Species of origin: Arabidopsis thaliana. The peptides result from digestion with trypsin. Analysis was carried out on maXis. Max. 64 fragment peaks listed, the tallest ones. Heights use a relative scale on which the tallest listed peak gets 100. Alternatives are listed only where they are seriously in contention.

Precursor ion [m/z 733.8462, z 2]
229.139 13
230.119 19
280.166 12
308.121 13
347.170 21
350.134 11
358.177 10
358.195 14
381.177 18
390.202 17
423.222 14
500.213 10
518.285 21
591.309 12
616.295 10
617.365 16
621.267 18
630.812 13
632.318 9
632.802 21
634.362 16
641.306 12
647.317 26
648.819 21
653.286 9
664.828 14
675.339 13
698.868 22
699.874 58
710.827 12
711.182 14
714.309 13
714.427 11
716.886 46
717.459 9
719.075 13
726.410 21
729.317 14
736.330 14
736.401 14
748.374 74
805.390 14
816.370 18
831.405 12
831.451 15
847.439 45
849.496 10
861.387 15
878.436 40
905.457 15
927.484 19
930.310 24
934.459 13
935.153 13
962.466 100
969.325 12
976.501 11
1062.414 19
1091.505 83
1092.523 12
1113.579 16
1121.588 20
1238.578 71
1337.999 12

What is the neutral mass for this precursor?
(m/z − 1.00728) × 2 = 1465.678 Da.

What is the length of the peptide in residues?
It contains 12 residues.

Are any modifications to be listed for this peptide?
No, nothing to report.

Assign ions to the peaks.
358.177 → b3-H2O
390.202 → internal LFE
518.285 → y4
647.317 → y5
748.374 → y6
847.439 → y7
962.466 → y8
1091.505 → y9
1238.578 → y10

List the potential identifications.
DLFEDVTEELEK
Posterior probability: 0.99

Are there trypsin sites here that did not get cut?
There are none.